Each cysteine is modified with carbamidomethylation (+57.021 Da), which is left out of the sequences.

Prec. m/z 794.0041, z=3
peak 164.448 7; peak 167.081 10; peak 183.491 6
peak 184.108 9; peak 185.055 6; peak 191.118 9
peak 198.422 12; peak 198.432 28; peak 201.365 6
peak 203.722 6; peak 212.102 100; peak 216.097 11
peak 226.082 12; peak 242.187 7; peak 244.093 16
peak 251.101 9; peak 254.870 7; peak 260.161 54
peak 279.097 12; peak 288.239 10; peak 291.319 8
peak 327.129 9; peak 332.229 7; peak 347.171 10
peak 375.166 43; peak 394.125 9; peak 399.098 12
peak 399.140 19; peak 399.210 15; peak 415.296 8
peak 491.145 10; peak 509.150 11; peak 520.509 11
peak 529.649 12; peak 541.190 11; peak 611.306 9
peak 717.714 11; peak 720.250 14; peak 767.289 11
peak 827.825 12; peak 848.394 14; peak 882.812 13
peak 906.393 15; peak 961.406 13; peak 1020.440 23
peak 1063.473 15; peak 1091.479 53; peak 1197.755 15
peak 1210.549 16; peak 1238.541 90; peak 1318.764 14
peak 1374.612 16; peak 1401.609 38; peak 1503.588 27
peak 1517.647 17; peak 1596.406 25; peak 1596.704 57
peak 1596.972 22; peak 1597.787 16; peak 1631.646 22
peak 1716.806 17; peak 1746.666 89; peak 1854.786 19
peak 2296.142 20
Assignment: NEDLDRYNAFYDDDPNYIQ
ID confidence: confident, 99%
Could also be: n/a
Modifications: none | Formula: C104H142N26O39 | Theoretical neutral mass: 2378.9927 Da | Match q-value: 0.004 | Species: Schistosoma mansoni | Termini: one end was not made by the enzyme
Interpreted peaks:
peak 164.448 7 none; peak 167.081 10 none; peak 183.491 6 none
peak 184.108 9 none; peak 185.055 6 none; peak 191.118 9 none
peak 198.422 12 none; peak 198.432 28 none; peak 201.365 6 none
peak 203.722 6 none; peak 212.102 100 none; peak 216.097 11 a2
peak 226.082 12 b2-H2O; peak 242.187 7 none; peak 244.093 16 b2
peak 251.101 9 none; peak 254.870 7 none; peak 260.161 54 y2
peak 279.097 12 none; peak 288.239 10 none; peak 291.319 8 none
peak 327.129 9 int DPN; peak 332.229 7 none; peak 347.171 10 none
peak 375.166 43 int PNY; peak 394.125 9 int YDD; peak 399.098 12 none
peak 399.140 19 none; peak 399.210 15 none; peak 415.296 8 none
peak 491.145 10 none; peak 509.150 11 int YDDD; peak 520.509 11 none
peak 529.649 12 none; peak 541.190 11 int FYDD; peak 611.306 9 none
peak 717.714 11 none; peak 720.250 14 none; peak 767.289 11 none
peak 827.825 12 none; peak 848.394 14 none; peak 882.812 13 none
peak 906.393 15 b7; peak 961.406 13 y8-H2O; peak 1020.440 23 b8
peak 1063.473 15 a9; peak 1091.479 53 b9; peak 1197.755 15 none
peak 1210.549 16 a10; peak 1238.541 90 b10; peak 1318.764 14 none
peak 1374.612 16 none; peak 1401.609 38 b11; peak 1503.588 27 none
peak 1517.647 17 none; peak 1596.406 25 none; peak 1596.704 57 none
peak 1596.972 22 none; peak 1597.787 16 none; peak 1631.646 22 b13
peak 1716.806 17 none; peak 1746.666 89 b14; peak 1854.786 19 none
peak 2296.142 20 none

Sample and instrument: Sample source (organism): Schistosoma mansoni. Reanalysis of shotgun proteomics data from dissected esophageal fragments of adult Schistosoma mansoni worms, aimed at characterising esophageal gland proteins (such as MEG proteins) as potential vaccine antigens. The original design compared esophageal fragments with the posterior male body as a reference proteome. Sample details: material: esophageal fragment of adult worm; time: adult, 45 days after mouse infection. Digestion: trypsin. Tandem mass spectra were obtained on Q Exactive HF.